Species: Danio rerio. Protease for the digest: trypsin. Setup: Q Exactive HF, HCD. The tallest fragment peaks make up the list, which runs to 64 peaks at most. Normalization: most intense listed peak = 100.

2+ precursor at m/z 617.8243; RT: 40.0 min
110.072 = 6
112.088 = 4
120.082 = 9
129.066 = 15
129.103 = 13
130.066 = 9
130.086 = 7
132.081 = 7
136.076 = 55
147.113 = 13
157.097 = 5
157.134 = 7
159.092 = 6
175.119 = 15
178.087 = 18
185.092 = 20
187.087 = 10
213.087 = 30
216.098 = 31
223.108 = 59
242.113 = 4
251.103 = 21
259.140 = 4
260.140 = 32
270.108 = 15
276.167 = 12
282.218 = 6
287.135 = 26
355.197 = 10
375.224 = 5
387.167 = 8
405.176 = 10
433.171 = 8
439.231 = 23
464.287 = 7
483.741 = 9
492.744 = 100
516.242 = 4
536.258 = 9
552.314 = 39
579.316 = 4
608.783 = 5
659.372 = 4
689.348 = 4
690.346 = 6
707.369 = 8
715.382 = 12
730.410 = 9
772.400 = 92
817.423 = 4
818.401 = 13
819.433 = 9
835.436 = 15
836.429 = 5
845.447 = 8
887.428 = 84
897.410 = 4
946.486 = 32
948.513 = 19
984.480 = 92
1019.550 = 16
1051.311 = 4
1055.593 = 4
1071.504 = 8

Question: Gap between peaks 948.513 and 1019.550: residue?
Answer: Difference 71.037, in line with alanine (A) (residue mass 71.037).

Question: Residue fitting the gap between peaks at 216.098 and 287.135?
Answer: Difference 71.037, in line with alanine (A) (residue mass 71.037).

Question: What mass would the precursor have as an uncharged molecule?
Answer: 1233.634 Da, where the mass equals 2 times (m/z − 1.00728).

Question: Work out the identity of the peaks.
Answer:
mz,ion
216.098,b2
287.135,b3
948.513,y8
1019.550,y9
835.436,y7
270.108,b3-NH3
818.401,y7-NH3
129.103,y1-H2O
147.113,y1
120.082,immonium F
1071.504,b10-NH3
707.369,y6
130.086,y1-NH3
464.287,y4
690.346,y6-NH3
579.316,y5
259.140,a3
817.423,y7-H2O

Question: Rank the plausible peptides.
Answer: TNALQQDGFIK
Confidence: near certain

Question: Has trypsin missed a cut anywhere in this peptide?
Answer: None were missed.

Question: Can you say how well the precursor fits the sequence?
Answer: -1.1 ppm, based on a calculated m/z of 617.8250.

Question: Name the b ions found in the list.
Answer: b2 and b3.